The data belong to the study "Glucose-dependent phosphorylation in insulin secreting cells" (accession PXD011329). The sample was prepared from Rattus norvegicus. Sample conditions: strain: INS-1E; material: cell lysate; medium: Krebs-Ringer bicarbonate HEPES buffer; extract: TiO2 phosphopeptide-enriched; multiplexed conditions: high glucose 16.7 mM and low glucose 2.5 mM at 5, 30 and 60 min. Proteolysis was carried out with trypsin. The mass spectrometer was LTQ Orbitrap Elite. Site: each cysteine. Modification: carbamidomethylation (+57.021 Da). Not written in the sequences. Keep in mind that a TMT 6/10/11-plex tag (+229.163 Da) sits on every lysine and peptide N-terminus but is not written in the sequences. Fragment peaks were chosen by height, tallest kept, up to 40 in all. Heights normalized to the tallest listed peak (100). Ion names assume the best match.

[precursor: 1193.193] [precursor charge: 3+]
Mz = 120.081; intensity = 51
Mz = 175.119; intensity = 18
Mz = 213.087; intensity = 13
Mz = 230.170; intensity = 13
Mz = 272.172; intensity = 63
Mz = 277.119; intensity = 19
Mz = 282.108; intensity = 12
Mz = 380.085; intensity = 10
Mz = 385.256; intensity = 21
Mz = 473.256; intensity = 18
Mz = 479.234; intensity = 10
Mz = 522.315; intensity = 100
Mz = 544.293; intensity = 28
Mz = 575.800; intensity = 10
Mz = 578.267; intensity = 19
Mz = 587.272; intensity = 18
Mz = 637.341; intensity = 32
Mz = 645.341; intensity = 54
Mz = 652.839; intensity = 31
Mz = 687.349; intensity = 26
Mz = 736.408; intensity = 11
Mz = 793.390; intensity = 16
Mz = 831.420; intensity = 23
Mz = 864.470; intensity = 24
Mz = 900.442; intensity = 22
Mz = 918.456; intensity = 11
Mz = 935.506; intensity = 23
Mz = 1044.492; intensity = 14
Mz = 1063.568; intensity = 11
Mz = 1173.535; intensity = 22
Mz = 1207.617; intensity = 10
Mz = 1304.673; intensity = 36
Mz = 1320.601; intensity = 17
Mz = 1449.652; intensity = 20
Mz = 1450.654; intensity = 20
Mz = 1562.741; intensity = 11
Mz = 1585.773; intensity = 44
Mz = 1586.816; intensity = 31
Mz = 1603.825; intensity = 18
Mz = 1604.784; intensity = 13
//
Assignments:
175.119 → y1 +R
272.172 → y2 +P
385.256 → y3 +L
522.315 → y4 +H
637.341 → y5 +D
736.408 → y6 +V
864.470 → y7 +Q
935.506 → y8 +A
1063.568 → y9 +Q
575.800 → y10²⁺ +S
1207.617 → y11 +G
1304.673 → y12 +P
652.839 → y12²⁺
473.256 → b3 +GGE
544.293 → b4 +A
645.341 → b5 +T
831.420 → b6 +W
918.456 → b7 +S
687.349 → y13-H3PO4²⁺
1585.773 → y15-H3PO4
793.390 → y15-H3PO4²⁺
900.442 → b7-H2O
1044.492 → b9-H3PO4
1173.535 → b10-H3PO4
1320.601 → b11-H3PO4
1449.652 → b12-H3PO4
1562.741 → b13-H3PO4
213.087 → int(PD)
277.119 → int(EF)
380.085 → int(PDS(ph))
120.081 → F immonium
230.170 → intact tag
1450.654 → b12-H3PO4+i
Peptide call: GGEATWSGS(ph)EFEISFPDS(ph)PGSQAQVDHLPR (prob. 0.90); GGEATWS(ph)GSEFEISFPDS(ph)PGSQAQVDHLPR (prob. 0.10)
The site of the modification is ambiguous.
PTMs: phosphorylation on S9 and phosphorylation on S18; Chemical formula: C147[13C]4H224N39[15N]O57P2; Neutral mass: 3576.557 Da; Stretches of unproven order: G1-E3, G8-S18